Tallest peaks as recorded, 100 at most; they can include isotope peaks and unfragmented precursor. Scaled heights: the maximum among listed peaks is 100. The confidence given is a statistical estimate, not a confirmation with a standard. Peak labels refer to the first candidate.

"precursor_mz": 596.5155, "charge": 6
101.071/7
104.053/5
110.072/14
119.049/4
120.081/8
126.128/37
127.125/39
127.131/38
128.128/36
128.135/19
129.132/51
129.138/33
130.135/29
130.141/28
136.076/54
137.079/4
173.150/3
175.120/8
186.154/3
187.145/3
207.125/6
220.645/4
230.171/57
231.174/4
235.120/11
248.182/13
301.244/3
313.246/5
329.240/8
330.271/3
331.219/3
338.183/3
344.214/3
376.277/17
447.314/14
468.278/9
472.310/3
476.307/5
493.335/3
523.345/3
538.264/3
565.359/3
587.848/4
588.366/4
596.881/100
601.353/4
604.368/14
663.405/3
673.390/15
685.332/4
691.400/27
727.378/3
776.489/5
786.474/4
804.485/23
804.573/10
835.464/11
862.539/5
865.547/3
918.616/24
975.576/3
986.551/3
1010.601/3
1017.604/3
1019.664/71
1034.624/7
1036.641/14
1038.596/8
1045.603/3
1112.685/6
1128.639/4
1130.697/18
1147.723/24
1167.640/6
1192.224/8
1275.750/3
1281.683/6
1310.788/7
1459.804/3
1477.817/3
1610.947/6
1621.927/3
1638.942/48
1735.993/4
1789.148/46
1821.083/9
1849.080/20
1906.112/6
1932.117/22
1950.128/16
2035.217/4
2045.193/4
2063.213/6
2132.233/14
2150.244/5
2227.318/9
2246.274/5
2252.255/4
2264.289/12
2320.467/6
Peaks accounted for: immonium Q at 101.07 | immonium H at 110.07 | immonium F at 120.08 | reporter ion at 126.13 | reporter ion at 127.13 | reporter ion at 127.13 | reporter ion at 128.13 | reporter ion at 128.14 | reporter ion at 129.13 | reporter ion at 129.14 | reporter ion at 130.14 | reporter ion at 130.14 | immonium Y at 136.08 | immonium Y iso1 at 137.08 | int(PH-CO) at 207.13 | tag ion at 230.17 | tag ion iso1 at 231.17 | int(PH) at 235.12 | a1 at 301.24 | b1 at 329.24 | y1 at 376.28 | y2 at 447.31 | int(NK(+229.16)) at 472.31 | b2 at 476.31 | y6-H2O++ at 565.36 | int(ENK(+229.16)) at 601.35 | b3 at 604.37 | a4 at 663.41 | b4-H2O at 673.39 | b4 at 691.40 | a5 at 776.49 | b5-H2O at 786.47 | b5 at 804.49 | y3 at 804.57 | int(PHENK(+229.16)) at 835.46 | y4 at 918.62 | b13++ at 975.58 | a7 at 1010.60 | y5 at 1019.66 | b7 at 1038.60 | y6-NH3 at 1130.70 | y6 at 1147.72 | b8 at 1167.64 | b9 at 1281.68 | y7 at 1310.79 | a10 at 1610.95 | b10-NH3 at 1621.93 | b10 at 1638.94 | b11 at 1735.99 | y12-H2O at 1821.08 | b12 at 1849.08 | b13-H2O at 1932.12 | b13 at 1950.13 | a14 at 2035.22 | b14-H2O at 2045.19 | b14 at 2063.21 | b15-H2O at 2132.23 | b15 at 2150.24 | b16-H2O at 2246.27 | b16 at 2264.29
Shortlist: {"(+229.16)-VFQSLPHENK(+229.16)PLTLSNYQTNK(+229.16)AK(+229.16)": "99%"}
Formula: C151[13C]16H269N37[15N]4O44
Calculated monoisotopic mass: 3573.0490 Da
Error: +0.1 ppm
Intensity explained: 75%
Observed mass: 3573.049 Da
Order taken from the database: P6-H7

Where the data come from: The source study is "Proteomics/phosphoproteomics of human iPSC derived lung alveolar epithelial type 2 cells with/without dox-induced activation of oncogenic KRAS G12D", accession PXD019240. The biological source of the sample is Homo sapiens. The digesting enzyme was trypsin. Which instrument? Q Exactive HF-X. The peak lists were processed by MaxQuant, which moves fragments of known charge to their 1+ m/z.